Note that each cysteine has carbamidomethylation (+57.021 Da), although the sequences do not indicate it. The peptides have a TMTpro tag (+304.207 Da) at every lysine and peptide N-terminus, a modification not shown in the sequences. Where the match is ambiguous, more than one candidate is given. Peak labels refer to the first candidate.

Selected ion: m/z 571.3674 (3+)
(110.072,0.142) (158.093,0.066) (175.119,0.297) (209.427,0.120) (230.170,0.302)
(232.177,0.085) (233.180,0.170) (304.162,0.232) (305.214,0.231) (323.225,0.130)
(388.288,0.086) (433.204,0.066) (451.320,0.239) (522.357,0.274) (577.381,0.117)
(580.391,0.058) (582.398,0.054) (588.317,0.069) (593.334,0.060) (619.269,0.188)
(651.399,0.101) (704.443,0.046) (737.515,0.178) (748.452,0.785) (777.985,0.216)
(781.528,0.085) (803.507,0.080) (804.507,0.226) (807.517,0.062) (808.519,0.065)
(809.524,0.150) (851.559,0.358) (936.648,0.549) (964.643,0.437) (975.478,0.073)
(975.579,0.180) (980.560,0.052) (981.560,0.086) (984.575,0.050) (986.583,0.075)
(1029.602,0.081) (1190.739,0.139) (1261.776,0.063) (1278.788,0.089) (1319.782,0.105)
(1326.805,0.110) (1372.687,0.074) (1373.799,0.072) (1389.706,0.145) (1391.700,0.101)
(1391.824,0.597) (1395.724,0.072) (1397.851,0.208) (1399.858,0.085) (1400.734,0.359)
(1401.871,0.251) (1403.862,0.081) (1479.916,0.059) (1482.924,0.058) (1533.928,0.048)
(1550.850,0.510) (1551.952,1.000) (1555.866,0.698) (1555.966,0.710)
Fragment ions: 451.320 y1, 522.357 y2, 651.399 y3, 748.452 y4, 975.579 y7, 737.515 b1, 851.559 b3, 964.643 b4, 1190.739 b6, 1261.776 b7, 936.648 a4, 305.214 cleaved tag
Sequence: KGGLPEAK
Confidence: 99%
Mods: only the fixed ones
Elemental formula: C59[13C]21H137N13[15N]6O20
Matched intensity: 28%
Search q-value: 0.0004
Protein: Protein deacetylase HDAC6 (HDAC6, A0A9F2MWQ9)
Protein positions: 79-86
Taxon: Python bivittatus
Order not fixed by the main ion series: none

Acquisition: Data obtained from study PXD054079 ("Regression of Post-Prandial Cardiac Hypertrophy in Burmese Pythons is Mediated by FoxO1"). Sample organism: Python bivittatus. Sample conditions: material: heart ventricle tissue; mixed: pooled feeding timepoints (TMT multiplex). Protein digestion was performed with trypsin. Instrument used: Q Exactive HF-X. The software merged each recognised isotope cluster into one peak at charge 1.